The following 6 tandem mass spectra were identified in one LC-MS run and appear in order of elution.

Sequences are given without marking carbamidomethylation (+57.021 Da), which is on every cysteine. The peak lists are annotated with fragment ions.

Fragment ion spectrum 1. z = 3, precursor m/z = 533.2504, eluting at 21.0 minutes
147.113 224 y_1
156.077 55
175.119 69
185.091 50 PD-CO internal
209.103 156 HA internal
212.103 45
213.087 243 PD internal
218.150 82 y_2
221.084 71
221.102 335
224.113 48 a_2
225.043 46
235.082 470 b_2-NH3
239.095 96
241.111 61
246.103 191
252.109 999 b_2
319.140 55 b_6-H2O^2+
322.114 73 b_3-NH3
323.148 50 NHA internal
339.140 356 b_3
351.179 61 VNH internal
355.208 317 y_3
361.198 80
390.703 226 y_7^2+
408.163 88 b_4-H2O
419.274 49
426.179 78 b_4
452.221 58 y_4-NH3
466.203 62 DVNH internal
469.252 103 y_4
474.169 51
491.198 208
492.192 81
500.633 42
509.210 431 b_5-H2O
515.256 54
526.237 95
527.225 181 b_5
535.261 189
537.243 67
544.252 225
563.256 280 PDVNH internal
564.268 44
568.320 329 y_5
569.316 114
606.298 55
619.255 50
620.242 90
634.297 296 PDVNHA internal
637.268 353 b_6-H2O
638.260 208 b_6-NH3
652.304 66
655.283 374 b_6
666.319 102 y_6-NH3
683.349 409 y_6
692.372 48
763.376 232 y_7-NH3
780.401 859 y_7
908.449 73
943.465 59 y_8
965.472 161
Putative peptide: NHSSTQYPDVNHAK
Estimated confidence: secure
Monoisotopic mass: 1596.7281 Da
Mass error: +0.8 ppm

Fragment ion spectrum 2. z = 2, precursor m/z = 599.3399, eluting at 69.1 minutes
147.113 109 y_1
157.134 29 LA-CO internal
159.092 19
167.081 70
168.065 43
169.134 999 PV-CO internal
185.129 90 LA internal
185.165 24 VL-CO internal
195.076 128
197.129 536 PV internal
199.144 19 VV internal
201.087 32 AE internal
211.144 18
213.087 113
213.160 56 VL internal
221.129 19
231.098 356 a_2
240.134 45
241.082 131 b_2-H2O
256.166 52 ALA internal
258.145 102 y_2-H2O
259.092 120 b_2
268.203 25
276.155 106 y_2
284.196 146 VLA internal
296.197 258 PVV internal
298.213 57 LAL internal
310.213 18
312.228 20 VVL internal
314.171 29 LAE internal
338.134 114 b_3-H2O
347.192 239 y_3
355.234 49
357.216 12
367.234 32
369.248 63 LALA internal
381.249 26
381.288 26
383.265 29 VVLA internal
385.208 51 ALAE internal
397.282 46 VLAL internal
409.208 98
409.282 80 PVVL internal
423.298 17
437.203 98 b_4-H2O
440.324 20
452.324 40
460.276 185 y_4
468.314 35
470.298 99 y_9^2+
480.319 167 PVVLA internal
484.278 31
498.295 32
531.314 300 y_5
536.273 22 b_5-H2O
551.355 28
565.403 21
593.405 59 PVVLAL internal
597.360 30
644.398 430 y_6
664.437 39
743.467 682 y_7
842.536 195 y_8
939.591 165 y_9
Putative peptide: EEPVVLALAEK
Estimated confidence: secure
Monoisotopic mass: 1196.6653 Da
Mass error: -0.0 ppm

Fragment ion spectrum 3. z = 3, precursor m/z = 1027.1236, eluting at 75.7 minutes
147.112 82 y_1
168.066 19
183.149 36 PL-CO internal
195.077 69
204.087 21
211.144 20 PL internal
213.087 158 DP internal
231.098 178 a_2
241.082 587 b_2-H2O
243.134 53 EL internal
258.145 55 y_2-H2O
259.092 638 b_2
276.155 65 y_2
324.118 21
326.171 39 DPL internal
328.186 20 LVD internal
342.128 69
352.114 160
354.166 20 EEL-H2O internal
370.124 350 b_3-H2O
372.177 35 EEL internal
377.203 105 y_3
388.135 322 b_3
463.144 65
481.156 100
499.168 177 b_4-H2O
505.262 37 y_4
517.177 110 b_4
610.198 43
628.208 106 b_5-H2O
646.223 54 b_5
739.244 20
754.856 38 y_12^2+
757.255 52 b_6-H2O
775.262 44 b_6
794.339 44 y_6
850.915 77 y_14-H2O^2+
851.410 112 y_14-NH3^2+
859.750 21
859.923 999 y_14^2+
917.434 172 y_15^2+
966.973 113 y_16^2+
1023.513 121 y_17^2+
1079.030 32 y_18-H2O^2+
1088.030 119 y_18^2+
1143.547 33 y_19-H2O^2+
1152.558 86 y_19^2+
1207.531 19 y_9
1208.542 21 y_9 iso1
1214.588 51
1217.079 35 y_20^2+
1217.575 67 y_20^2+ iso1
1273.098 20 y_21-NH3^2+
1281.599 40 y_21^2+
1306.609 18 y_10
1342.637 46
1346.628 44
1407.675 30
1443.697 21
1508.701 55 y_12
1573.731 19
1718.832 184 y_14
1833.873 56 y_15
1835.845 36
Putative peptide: EEEEEEEELVDPLTTVREQCEQTEK selected as M+1
Estimated confidence: secure
Monoisotopic mass: 3077.3507 Da
Protein's organism: Equus caballus

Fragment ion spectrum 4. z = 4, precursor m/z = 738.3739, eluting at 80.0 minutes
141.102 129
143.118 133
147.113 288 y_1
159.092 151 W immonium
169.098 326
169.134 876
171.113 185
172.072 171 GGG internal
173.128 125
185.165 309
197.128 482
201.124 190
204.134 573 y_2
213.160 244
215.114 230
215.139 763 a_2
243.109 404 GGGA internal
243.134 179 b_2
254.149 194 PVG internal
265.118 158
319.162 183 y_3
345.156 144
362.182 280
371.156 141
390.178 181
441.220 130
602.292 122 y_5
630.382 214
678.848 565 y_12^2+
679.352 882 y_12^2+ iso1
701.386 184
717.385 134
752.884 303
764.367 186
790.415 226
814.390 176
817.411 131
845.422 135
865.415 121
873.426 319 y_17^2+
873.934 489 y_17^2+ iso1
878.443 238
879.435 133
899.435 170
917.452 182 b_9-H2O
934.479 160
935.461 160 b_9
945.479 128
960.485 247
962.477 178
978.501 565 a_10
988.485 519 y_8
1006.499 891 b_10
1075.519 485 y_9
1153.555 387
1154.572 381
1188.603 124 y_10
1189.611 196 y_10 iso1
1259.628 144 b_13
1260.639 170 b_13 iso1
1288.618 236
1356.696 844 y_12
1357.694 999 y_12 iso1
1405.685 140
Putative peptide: ELSFGRGSTAPVGGGAFPAISTREPWDGK selected as M+3
Estimated confidence: probable
Monoisotopic mass: 2946.4624 Da
Protein's organism: Equus caballus

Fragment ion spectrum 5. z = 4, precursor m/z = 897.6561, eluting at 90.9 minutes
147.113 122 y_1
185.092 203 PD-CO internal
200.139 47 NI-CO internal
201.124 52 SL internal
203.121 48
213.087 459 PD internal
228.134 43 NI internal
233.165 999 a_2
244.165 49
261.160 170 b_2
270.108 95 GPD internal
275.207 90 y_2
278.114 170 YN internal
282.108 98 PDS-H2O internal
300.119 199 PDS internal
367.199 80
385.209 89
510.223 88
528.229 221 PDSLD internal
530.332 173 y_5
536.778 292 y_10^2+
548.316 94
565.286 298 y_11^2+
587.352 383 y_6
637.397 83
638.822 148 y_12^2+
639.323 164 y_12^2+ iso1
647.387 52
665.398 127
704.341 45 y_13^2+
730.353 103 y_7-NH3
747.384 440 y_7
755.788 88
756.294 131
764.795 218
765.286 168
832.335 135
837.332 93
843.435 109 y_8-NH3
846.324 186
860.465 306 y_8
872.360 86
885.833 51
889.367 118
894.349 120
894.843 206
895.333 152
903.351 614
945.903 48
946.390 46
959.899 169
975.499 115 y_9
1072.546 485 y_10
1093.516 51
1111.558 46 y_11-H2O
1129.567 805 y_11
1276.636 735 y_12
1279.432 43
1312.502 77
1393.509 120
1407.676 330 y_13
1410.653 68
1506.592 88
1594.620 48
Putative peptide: LFPDSLDQTDMHGDSEYNIMFGPDICGPGTKK selected as M+2
Estimated confidence: probable
Monoisotopic mass: 3584.5898 Da
Protein's organism: Equus caballus

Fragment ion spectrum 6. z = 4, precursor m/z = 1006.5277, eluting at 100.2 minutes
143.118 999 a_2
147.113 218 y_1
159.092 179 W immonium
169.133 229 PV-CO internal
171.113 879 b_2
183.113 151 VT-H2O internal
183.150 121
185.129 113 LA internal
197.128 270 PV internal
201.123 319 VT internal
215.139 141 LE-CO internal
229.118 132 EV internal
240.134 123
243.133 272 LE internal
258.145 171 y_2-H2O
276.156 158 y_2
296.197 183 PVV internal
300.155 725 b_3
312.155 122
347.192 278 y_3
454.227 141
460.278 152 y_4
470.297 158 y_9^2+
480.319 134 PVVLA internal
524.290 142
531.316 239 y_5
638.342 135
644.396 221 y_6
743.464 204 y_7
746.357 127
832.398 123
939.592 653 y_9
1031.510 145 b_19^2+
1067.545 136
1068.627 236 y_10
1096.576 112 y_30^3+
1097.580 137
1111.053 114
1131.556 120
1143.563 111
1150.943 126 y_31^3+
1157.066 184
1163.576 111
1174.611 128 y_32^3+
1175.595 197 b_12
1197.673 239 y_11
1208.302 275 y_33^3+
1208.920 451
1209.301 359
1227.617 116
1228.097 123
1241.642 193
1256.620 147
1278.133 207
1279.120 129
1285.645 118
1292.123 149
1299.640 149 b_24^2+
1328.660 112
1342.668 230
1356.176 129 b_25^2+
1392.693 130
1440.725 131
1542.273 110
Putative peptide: GLEVTAYSPLGSSDRAWRDPNEPVLLEEPVVLALAEK selected as M+2
Estimated confidence: probable
Monoisotopic mass: 4020.0844 Da

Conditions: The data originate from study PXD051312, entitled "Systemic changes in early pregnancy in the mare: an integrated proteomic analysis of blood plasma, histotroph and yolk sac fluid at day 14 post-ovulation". Origin (species): Equus caballus. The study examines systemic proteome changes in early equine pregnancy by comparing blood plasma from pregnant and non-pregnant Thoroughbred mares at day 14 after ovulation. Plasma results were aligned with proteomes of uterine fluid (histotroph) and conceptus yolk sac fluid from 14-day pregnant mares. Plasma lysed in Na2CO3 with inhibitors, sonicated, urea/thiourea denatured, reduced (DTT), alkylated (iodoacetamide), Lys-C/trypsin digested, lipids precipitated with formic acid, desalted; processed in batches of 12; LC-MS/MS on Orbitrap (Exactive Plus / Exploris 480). Proteins were cut into peptides with trypsin. Method used for fragmentation: HCD.